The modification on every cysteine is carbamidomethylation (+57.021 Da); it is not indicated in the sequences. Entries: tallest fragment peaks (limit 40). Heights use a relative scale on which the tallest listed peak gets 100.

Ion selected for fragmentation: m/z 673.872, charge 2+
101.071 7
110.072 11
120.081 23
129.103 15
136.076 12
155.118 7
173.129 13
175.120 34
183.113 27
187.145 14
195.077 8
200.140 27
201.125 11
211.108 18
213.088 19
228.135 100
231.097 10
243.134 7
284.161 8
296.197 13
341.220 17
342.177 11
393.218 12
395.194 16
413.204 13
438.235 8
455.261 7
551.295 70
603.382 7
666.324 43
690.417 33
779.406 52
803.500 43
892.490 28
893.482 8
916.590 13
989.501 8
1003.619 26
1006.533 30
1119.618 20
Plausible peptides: {"INLNLLDSAFAR": 0.99}
PTMs: none
Formula: C60H99N17O18
Calculated monoisotopic mass: 1345.7354 Da
Intensity explained: 58%
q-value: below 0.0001
Protein: 20S-pre-rRNA D-site endonuclease NOB1 (NCU08904, Q7S0A4)
Location: 275-286
Protein's organism: Neurospora crassa
Measured neutral mass: 1345.729 Da
Stretches of unproven order: I1-N2, S8-A11
Fragment assignments:
101.071 7 ?
110.072 11 ?
120.081 23 immonium F
129.103 15 ?
136.076 12 ?
155.118 7 ?
173.129 13 ?
175.120 34 y1
183.113 27 ?
187.145 14 ?
195.077 8 ?
200.140 27 a2
201.125 11 ?
211.108 18 b2-NH3
213.088 19 ?
228.135 100 b2
231.097 10 ?
243.134 7 ?
284.161 8 ?
296.197 13 ?
341.220 17 b3
342.177 11 int NLN
393.218 12 ?
395.194 16 ?
413.204 13 ?
438.235 8 b4-NH3
455.261 7 b4
551.295 70 y5
603.382 7 ?
666.324 43 y6
690.417 33 ?
779.406 52 y7
803.500 43 ?
892.490 28 y8
893.482 8 ?
916.590 13 ?
989.501 8 y9-NH3
1003.619 26 ?
1006.533 30 y9
1119.618 20 y10

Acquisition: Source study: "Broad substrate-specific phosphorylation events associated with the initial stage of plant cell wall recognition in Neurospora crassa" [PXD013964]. The specimen is from Neurospora crassa. Recorded for this sample: strain: FGSC 2489; genotype: wild type; medium: Vogel's salts, pre-grown on 2% sucrose; treatment: cellobiose; dose: 0.5%; time: 2 minute. Protease for the digest: trypsin. The peptides were measured on Q Exactive.